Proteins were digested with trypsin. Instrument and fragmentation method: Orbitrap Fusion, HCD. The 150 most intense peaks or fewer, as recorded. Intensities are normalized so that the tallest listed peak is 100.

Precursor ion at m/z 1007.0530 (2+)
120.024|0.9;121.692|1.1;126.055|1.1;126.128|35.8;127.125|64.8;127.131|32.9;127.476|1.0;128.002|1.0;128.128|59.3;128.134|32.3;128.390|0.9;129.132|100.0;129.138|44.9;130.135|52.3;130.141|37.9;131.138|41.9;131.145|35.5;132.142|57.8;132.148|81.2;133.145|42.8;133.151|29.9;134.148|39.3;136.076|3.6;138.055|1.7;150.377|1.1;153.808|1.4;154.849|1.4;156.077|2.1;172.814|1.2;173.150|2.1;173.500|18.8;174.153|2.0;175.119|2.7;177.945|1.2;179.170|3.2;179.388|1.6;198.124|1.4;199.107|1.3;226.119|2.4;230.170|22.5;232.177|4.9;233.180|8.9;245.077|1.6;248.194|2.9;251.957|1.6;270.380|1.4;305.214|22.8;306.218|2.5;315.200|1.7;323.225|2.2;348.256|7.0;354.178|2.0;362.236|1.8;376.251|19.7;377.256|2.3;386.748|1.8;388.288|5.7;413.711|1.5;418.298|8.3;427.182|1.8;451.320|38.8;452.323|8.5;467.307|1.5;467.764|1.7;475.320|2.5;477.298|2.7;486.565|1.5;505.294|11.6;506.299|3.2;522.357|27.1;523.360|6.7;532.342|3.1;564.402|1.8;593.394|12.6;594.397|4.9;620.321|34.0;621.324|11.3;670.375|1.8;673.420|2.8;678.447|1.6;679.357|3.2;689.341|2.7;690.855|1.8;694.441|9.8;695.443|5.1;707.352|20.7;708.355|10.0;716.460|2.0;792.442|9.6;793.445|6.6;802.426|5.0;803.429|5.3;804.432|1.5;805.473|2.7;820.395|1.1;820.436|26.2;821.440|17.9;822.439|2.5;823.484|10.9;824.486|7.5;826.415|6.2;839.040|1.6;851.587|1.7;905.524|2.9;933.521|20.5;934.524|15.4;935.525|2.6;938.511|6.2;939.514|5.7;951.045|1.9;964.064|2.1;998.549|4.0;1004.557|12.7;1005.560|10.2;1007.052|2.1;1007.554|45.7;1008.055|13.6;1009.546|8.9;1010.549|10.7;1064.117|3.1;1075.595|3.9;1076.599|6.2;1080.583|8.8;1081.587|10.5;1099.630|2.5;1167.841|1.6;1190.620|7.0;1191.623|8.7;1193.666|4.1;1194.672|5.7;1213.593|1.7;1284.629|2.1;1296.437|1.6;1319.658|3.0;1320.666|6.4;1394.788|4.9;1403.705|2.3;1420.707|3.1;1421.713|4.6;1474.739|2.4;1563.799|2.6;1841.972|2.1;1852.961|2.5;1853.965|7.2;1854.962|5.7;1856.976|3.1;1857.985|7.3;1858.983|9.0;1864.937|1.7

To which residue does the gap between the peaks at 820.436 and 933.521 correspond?
The separation is 113.085, consistent with leucine or isoleucine (L/I) at residue mass 113.084.

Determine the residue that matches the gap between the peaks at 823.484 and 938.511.
Gap: 115.027 | Match: aspartate (D) | Residue mass: 115.027

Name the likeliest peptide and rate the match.
(tmtpro)-AEDSLLAADETAAK(tmtpro)
Reliability: 99%

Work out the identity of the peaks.
* 129.132 = tag reporter
* 132.148 = tag reporter
* 127.125 = tag reporter
* 128.128 = tag reporter
* 132.142 = tag reporter
* 130.135 = tag reporter
* 129.138 = tag reporter
* 133.145 = tag reporter
* 131.138 = tag reporter
* 134.148 = tag reporter
* 451.320 = y1
* 130.141 = tag reporter
* 126.128 = tag reporter
* 131.145 = tag reporter
* 620.321 = b3
* 127.131 = tag reporter
* 128.134 = tag reporter
* 133.151 = tag reporter
* 522.357 = y2
* 820.436 = b5
* 305.214 = intact tag
* 707.352 = b4
* 933.521 = b6
* 376.251 = b1
* 821.440 = b5 isotope
* 934.524 = b6 isotope
* 1004.557 = b7
* 593.394 = y3
* 505.294 = b2
* 621.324 = b3 isotope
* 823.484 = y5
* 1010.549 = y7 isotope
* 1081.587 = y8 isotope
* 1005.560 = b7 isotope
* 708.355 = b4 isotope
* 694.441 = y4
* 792.442 = a5
* 1009.546 = y7
* 1080.583 = y8
* 1191.623 = b9 isotope
* 452.323 = y1 isotope
* 824.486 = y5 isotope
* 1190.620 = b9
* 348.256 = a1
* 523.360 = y2 isotope
* 793.445 = a5 isotope
* 938.511 = y6
* 1194.672 = y9 isotope
* 939.514 = y6 isotope
* 695.443 = y4 isotope
* 802.426 = b5-18
* 594.397 = y3 isotope
* 1421.713 = b11 isotope
* 1193.666 = y9
* 1075.595 = b8
* 679.357 = a4
* 506.299 = b2 isotope
* 1420.707 = b11
* 1319.658 = b10
* 905.524 = a6
* 689.341 = b4-18
* 805.473 = y5-18
* 477.298 = a2
* 935.525 = b6 2nd isotope
* 822.439 = b5 2nd isotope
* 306.218 = intact tag isotope
* 377.256 = b1 isotope
* 1007.052 = precursor^2
* 245.077 = int(ED)

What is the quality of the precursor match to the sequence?
With a calculated m/z of 1007.0534, the error comes to -0.4 ppm.